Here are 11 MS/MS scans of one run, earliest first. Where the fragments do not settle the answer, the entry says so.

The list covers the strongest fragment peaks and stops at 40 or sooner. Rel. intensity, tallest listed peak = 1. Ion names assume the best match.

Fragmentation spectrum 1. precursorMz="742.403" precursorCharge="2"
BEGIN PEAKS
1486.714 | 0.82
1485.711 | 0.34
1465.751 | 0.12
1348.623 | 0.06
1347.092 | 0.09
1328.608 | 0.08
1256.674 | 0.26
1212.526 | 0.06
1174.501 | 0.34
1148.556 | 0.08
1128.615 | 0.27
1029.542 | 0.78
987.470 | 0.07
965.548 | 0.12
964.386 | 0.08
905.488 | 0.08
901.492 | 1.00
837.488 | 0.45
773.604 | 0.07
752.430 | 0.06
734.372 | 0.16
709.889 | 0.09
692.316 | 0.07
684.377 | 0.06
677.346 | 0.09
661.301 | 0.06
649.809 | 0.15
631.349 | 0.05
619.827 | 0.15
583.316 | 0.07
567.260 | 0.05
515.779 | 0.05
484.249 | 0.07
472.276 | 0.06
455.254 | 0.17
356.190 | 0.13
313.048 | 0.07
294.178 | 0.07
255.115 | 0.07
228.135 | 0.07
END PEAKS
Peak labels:
901.492  y8+
1029.542  y9+ +Q
1128.615  y10+ +V
1256.674  y11+ +Q
228.135  b2+ +VQ
356.190  b3+ +Q
455.254  b4+ +V
583.316  b5+ +Q
837.488  y8-CH4SO+
965.548  y9-CH4SO+
734.372  b7-NH3+
484.249  internal-QQVQ
Putative peptide: VQQVQPAM(ox)QAVIR (probable)
Modified residues: oxidation on M8; Share of listed intensity explained: 51%; Protein: Protein Niban 2 (NIBAN2, Q96TA1); Neutral mass: 1482.791 Da

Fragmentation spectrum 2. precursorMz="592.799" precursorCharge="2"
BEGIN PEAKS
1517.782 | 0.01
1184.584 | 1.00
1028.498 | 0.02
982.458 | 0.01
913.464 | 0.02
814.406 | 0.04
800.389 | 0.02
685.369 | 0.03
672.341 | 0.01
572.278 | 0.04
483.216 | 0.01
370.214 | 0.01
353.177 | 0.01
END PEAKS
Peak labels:
483.216  b4+
572.278  y4-NH3+
685.369  y5-NH3+
814.406  y6-NH3+
1184.584  parent+
Putative peptide: (pyro)-QLEELERER (uncertain)
Neutral mass: 1183.583 Da

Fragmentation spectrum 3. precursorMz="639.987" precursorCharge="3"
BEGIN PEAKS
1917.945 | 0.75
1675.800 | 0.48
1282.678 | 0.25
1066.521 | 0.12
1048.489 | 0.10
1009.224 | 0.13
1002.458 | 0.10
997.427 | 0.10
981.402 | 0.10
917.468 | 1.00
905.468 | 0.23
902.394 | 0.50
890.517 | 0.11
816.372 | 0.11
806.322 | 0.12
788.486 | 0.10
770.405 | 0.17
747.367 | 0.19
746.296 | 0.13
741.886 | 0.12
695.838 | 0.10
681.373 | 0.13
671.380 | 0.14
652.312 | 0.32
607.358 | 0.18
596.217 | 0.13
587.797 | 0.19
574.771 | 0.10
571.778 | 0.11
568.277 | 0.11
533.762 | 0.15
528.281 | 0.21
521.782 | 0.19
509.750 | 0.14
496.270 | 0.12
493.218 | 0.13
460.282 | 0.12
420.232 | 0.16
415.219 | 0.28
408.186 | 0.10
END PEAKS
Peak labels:
652.312  y5+
408.186  y6++ +Y
902.394  y7+ +S
574.771  y9++ +FV
695.838  y11++ +IE
1675.800  y14+ +EGV
528.281  b5+
770.405  b7+ +IE
917.468  b8+ +F
1917.945  parent+
Putative peptide: KNEGVIEFVSYSDM(ox)KR (probable)
Modified residues: oxidation on M14; Share of listed intensity explained: 47%; Protein: Serine/arginine-rich splicing factor 4 (SRSF4, Q08170); Neutral mass: 1916.939 Da

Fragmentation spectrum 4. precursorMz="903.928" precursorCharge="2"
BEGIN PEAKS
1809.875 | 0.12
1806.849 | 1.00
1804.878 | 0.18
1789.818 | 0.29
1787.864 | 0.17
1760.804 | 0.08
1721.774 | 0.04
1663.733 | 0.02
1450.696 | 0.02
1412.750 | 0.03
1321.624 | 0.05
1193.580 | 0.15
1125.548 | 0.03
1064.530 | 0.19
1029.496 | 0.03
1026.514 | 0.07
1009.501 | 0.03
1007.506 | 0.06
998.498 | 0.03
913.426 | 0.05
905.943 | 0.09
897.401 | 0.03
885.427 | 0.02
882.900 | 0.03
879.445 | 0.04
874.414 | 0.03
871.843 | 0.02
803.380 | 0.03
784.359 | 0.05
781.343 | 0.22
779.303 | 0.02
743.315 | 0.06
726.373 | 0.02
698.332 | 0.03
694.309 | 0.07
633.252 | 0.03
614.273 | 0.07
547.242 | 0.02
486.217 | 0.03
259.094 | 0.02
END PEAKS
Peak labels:
547.242  y4+
694.309  y5+ +F
781.343  y6+ +S
1007.506  y8+ +LL
1064.530  y9+ +G
1193.580  y10+ +E
1321.624  y11+ +Q
486.217  b5+
614.273  b6+ +Q
743.315  b7+ +E
913.426  b9+ +GL
1026.514  b10+ +L
885.427  a9+
1806.849  parent+
Putative peptide: AGVEEQEGLLSFQEDR (secure)
Modified residues: none; Share of listed intensity explained: 57%; Protein: Envoplakin (EVPL, Q92817); Neutral mass: 1805.841 Da

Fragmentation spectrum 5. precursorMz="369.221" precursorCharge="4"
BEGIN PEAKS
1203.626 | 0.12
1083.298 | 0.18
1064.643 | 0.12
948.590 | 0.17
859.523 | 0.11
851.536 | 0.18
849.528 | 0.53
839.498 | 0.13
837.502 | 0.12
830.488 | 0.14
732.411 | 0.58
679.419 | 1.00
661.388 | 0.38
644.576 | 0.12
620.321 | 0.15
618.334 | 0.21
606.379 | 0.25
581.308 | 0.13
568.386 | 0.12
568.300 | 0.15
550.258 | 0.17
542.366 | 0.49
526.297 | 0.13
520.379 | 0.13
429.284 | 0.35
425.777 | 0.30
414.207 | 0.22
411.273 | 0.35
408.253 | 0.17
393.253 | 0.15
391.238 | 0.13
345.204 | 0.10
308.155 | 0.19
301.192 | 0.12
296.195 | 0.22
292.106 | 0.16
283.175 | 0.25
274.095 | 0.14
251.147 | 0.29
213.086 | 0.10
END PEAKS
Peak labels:
301.192  y3+ +GPK
429.284  y4+ +K
542.366  y5+ +L
679.419  y6+ +H
849.528  y8+ +GL
948.590  y9+ +V
526.297  b5+
283.175  y3-H2O+
411.273  y4-H2O+
296.195  b3-H2O+
393.253  b4-H2O+
Putative peptide: ISIPDVGLHLKGPK (probable)
Modified residues: none; Share of listed intensity explained: 42%; Protein: Neuroblast differentiation-associated protein AHNAK (AHNAK, Q09666); Neutral mass: 1472.855 Da

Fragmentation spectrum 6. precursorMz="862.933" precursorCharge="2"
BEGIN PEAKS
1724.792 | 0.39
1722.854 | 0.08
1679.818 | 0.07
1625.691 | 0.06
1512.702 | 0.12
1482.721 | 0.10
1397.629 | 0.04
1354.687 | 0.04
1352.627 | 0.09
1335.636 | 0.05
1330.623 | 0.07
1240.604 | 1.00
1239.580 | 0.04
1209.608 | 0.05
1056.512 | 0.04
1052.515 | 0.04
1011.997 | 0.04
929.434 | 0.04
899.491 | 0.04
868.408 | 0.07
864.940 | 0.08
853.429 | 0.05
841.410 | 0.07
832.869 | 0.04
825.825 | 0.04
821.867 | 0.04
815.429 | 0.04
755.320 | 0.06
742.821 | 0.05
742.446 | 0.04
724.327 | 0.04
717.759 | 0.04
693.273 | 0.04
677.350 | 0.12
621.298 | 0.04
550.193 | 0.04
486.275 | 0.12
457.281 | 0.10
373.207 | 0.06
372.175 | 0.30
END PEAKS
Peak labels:
373.207  y3+ +PEK
899.491  y8+
1240.604  y11+ +PED
677.350  y12++ +L
1482.721  y13+ +E
372.175  b3+ +LEE
1239.580  b11+
1335.636  b12-NH3+
Putative peptide: LEELPEDDANLLPEK (probable)
Modified residues: none; Share of listed intensity explained: 44%; Protein: Transmembrane protein 79 (TMEM79, Q9BSE2); Neutral mass: 1723.851 Da

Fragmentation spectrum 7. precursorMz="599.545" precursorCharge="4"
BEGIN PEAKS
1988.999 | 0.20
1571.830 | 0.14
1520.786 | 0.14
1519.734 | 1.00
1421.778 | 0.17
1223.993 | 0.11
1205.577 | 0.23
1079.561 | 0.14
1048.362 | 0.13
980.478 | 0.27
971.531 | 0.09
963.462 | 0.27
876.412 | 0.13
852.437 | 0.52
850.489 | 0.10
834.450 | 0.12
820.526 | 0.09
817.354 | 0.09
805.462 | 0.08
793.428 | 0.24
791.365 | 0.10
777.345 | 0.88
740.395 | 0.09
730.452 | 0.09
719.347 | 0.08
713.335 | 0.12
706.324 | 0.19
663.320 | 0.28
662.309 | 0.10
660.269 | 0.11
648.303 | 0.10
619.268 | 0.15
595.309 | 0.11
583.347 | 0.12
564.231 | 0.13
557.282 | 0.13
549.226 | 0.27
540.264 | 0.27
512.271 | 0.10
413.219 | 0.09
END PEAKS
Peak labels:
852.437  y7+
980.478  y8+ +Q
1079.561  y9+ +V
1519.734  y13+
549.226  b5+
662.309  b6+ +I
777.345  b7+ +D
876.412  b8+ +V
963.462  y8-NH3+
540.264  internal-PDVEV
Putative peptide: SAKM(ox)DIDVPDVEVQGPDWHLK (probable)
Modified residues: oxidation on M4; Share of listed intensity explained: 50%; Protein: Neuroblast differentiation-associated protein AHNAK (AHNAK, Q09666); Neutral mass: 2394.151 Da

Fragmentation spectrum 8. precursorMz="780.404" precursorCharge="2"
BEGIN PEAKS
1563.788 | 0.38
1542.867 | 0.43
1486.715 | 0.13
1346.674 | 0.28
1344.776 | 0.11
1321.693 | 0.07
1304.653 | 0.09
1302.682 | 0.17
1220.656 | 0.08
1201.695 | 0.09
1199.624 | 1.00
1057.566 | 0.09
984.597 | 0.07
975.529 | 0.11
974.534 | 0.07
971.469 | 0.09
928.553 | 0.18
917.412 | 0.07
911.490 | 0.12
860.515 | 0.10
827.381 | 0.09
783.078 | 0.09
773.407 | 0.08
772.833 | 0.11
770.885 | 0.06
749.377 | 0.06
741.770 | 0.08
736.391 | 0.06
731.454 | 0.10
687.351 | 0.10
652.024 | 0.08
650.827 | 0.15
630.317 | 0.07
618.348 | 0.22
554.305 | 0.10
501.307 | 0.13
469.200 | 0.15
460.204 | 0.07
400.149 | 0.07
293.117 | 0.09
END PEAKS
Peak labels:
1302.682  y12+
687.351  y13++ +A
460.204  b5+
1199.624  b12+
827.381  b9-H2O+
Putative peptide: SVASDSLQGLLQDAR (probable)
Modified residues: none; Share of listed intensity explained: 25%; Protein: ATP-dependent RNA helicase homolog DQX1 (DQX1, Q8TE96); Neutral mass: 1558.793 Da

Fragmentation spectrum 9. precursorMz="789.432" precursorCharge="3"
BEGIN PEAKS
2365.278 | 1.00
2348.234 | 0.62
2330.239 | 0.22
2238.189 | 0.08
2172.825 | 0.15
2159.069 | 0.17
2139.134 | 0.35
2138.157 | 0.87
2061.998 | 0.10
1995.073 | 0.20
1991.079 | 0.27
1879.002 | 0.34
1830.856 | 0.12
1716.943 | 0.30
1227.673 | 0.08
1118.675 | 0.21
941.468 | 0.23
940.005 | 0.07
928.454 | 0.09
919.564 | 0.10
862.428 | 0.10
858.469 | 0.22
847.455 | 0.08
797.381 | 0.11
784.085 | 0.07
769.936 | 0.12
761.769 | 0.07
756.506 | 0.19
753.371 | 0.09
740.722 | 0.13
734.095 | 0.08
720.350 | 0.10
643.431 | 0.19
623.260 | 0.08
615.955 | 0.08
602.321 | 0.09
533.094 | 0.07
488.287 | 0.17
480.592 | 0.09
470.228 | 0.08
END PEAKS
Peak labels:
643.431  y5+
756.506  y6+ +I
919.564  y7+ +Y
858.469  y14++
1879.002  y15+ +Y
940.005  y15++
2139.134  y17+ +FL
2238.189  y18+ +V
488.287  b4+
862.428  b14++
797.381  b13-NH3++
Putative peptide: QVFLYPEKDEPTYILNIKR (probable)
Modified residues: none; Share of listed intensity explained: 25%; Protein: Apolipoprotein B-100 (APOB, P04114); Neutral mass: 2365.274 Da

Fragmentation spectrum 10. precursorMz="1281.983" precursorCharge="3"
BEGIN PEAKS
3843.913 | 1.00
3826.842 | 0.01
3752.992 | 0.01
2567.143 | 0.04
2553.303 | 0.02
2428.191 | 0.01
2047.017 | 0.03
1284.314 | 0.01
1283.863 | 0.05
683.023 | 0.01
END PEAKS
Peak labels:
2428.191  b24+
Putative peptide: LGQRPLSQPAGISTNPFM(ox)TGPSSSPFASKPPTTNPFL (uncertain)
Neutral mass: 3842.927 Da

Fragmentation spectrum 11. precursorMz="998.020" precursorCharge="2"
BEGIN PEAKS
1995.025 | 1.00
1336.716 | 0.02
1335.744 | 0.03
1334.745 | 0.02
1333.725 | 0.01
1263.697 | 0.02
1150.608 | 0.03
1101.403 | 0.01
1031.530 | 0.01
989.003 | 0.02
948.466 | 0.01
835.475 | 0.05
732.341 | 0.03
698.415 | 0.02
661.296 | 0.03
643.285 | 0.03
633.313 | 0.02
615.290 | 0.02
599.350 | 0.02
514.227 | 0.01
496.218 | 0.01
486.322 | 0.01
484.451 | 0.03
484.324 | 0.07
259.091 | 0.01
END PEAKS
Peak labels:
484.324  y4+
599.350  y5+ +D
698.415  y6+ +V
835.475  y7+ +H
1150.608  y10+ +DTV
1263.697  y11+ +L
1334.745  y12+ +A
514.227  b5+
661.296  b6+ +F
732.341  b7+ +A
496.218  b5-H2O+
643.285  b6-H2O+
989.003  parent-H2O++
1995.025  parent+
1335.744  y12+ 13C
Putative peptide: (pyro)-QFGPTFALDTVHVDPVIR (probable)
Modified residues: cyclisation to pyroglutamate on the N-terminus; Share of listed intensity explained: 90%; Protein: NLR family member X1 (NLRX1, Q86UT6); Neutral mass: 1994.025 Da

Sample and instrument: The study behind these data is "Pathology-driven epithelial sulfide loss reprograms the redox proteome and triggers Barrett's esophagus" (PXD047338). The sample comes from Homo sapiens. Sample conditions: material: esophageal biopsy. Peptides were produced with trypsin as the protease. Mass spectrometer used: timsTOF Pro 2.